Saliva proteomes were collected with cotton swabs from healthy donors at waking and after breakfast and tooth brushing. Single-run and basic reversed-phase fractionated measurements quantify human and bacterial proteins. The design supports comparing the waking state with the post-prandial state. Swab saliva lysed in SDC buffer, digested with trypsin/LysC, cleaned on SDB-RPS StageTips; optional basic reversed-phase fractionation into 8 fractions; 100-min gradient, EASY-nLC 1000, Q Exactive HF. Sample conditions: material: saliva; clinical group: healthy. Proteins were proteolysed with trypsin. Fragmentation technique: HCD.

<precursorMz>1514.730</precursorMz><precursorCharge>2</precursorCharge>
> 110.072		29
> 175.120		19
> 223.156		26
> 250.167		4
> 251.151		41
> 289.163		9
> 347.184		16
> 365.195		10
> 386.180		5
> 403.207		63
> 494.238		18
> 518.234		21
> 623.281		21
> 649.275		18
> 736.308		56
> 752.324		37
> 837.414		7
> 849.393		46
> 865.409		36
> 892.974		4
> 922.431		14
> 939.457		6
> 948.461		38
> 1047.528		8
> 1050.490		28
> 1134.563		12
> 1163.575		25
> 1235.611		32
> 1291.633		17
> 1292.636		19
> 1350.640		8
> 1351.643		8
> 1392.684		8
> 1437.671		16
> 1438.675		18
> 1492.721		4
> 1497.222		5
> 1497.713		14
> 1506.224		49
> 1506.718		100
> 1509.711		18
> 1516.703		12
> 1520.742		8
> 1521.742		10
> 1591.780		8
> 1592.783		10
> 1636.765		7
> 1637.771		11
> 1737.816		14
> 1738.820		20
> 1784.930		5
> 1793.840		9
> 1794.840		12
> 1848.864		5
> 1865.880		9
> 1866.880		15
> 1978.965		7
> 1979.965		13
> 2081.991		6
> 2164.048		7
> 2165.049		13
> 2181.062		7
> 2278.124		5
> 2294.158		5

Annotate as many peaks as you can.
175.120	y1
289.163	y2
403.207	y3
518.234	y4
649.275	y5
736.308	y6
849.393	y7
948.461	y8
1047.528	y9
1134.563	y10
1235.611	y11
1350.640	y12
1437.671	y13
1636.765	y15
1737.816	y16
1865.880	y17
1978.965	y18
2164.048	y20
251.151	b2
365.195	b3
494.238	b4
623.281	b5
752.324	b6
865.409	b7
922.431	b8
1050.490	b9
1163.575	b10
1291.633	b11
1392.684	b12
1520.742	b13
1591.780	b14
1793.840	b16
386.180	y3-NH3
1848.864	y17-NH3
347.184	b3-H2O
223.156	a2
837.414	a7
1506.224	parent-NH3²⁺
110.072	immonium H
1292.636	b11 13C
1351.643	y12 13C
1438.675	y13 13C
1506.718	parent-NH3²⁺ 13C
1521.742	b13 13C
1592.783	b14 13C
1637.771	y15 13C
1738.820	y16 13C
1794.840	b16 13C
1866.880	y17 13C
1979.965	y18 13C
2165.049	y20 13C

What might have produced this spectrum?
HLNEEELGQLQTQASDTSVVLSMDNNR
Probability: 99%

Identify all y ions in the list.
y1, y2, y3, y4, y5, y6, y7, y8, y9, y10, y11, y12, y13, y15, y16, y17, y18 and y20.

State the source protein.
Keratin, type II cytoskeletal 78 (KRT78, Q8N1N4), residues 248 to 274.

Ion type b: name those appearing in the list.
b2, b3, b4, b5, b6, b7, b8, b9, b10, b11, b12, b13, b14 and b16.